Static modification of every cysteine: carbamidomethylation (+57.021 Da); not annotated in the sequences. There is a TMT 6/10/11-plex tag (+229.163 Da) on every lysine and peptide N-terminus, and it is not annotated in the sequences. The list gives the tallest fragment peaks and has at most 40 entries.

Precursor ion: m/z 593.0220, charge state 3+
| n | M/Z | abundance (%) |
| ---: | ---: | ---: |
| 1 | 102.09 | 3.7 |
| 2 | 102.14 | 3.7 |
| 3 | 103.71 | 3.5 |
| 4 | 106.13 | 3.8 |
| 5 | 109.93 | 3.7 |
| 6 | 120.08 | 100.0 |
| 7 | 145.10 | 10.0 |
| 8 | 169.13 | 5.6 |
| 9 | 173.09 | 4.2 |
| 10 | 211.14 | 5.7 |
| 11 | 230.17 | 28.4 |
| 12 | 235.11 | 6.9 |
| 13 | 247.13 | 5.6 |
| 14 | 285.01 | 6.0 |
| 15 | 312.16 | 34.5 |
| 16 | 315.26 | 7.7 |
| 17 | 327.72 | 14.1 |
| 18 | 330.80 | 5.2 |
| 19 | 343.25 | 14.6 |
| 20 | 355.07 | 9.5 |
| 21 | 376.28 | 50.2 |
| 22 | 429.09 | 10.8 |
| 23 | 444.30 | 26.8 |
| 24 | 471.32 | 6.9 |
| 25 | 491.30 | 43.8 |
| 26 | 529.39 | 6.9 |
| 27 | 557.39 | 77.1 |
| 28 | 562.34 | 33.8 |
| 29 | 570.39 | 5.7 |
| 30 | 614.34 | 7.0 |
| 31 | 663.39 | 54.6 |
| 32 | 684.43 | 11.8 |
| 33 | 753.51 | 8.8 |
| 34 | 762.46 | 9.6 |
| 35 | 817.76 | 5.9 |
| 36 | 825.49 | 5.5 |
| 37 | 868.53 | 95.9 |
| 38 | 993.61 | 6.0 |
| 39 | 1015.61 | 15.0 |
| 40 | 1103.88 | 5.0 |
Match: ITLPVDFVTADK
Confidence in the match: secure, 99%
Chemical formula: C77[13C]8H139N15[15N]2O23 | Calculated mass: 1776.0439 Da | Mass error: +0.2 ppm | Explained intensity: 81% | Bonds covered: 10 of 11 | Protein match: Phosphoglycerate kinase 1 (Pgk1, P16617) | Position in protein: 280-291 | Observed mass: 1776.044 Da
Fragment annotation: 120.08 Imm-F, 868.53 b6, 557.39 b3, 663.39 y4, 376.28 y1, 491.30 y2, 312.16 PVD internal, 562.34 y3, 230.17 cleaved tag, 444.30 b2, 1015.61 b7, 343.25 b1, 145.10 TA-28 internal, 753.51 b5, 315.26 a1, 529.39 a3, 211.14 LP internal, 173.09 TA internal

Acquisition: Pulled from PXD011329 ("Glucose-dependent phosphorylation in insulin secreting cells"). Species sampled: Rattus norvegicus. Sample conditions: strain: INS-1E; material: cell lysate; medium: Krebs-Ringer bicarbonate HEPES buffer; multiplexed conditions: high glucose 16.7 mM and low glucose 2.5 mM at 5, 30 and 60 min. Proteolytic enzyme: trypsin. What were the spectra measured on? LTQ Orbitrap Elite.